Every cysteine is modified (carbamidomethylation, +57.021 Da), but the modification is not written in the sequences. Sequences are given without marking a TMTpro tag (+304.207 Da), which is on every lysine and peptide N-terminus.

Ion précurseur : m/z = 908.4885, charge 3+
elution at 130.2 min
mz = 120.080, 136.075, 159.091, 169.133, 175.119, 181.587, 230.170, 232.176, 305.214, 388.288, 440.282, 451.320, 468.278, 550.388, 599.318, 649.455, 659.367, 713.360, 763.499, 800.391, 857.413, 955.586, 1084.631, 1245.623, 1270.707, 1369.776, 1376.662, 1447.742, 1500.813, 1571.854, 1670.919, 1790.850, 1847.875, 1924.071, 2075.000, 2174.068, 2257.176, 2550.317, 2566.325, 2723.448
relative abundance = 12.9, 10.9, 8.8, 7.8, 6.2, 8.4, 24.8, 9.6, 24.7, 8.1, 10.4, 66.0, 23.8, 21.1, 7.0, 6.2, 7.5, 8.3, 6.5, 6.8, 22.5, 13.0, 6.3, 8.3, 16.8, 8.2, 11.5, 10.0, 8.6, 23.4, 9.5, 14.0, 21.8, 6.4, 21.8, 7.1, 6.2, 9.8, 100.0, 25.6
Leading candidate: YMNSGPVVAMVWEGLNVVK + a sodium ion in place of a proton (+21.982 Da) (site open) (confidence 0.90)
Neutral mass: 2722.444 Da
Annotation:
451.320  y1
2723.448  precursor
305.214  cleaved tag
468.278  b1
1571.854  y11
857.413  b5
1847.875  b14
2075.000  b16
550.388  y2
1270.707  y8
1790.850  b13
136.075  immonium Y
440.282  a1
1670.919  y12
159.091  immonium W
1500.813  y10
713.360  b3
1369.776  y9
2174.068  b17
599.318  b2
800.391  b4
763.499  y4
1924.071  y15
1084.631  y7
649.455  y3

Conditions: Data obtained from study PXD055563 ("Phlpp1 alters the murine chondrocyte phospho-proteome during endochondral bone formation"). The material is from Mus musculus. Enzyme used for proteolysis: trypsin. Acquisition instrument: Orbitrap Fusion Lumos.